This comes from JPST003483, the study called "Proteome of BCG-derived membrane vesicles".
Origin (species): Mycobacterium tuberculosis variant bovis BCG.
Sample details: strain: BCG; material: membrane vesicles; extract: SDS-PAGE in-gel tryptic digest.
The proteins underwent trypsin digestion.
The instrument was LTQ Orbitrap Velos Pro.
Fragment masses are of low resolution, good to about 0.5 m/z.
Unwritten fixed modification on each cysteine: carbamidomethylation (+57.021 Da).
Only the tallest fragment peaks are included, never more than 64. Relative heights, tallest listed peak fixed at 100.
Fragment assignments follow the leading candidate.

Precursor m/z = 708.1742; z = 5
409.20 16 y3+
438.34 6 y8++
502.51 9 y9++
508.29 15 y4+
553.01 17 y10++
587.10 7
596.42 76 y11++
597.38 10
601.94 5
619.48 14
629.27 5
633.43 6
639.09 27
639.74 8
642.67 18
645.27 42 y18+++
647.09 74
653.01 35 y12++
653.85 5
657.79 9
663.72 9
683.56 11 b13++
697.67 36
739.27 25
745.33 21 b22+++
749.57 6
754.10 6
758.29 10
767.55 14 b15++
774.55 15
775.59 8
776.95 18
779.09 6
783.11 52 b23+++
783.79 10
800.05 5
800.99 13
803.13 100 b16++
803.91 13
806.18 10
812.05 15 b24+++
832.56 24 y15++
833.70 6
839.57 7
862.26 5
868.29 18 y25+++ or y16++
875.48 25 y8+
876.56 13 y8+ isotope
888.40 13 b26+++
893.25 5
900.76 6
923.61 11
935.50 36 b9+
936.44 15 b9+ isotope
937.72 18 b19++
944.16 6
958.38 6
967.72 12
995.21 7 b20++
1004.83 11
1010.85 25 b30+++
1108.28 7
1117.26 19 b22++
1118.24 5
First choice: SPLKPSPLDPPHVPAAPTADEDLSTKPAAQVAYR - 99%
Molecular formula: C158H250N42O50
Precursor error: +1.0 ppm
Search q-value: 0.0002
Protein match: Choline-sulfatase (betC, A0A0E7ZCA2)
Protein positions: 234-267
Order taken from the database: S1-D9, P10-V13, P14-A15, P17-A19, E21-D22, P27-Q30, A32-R34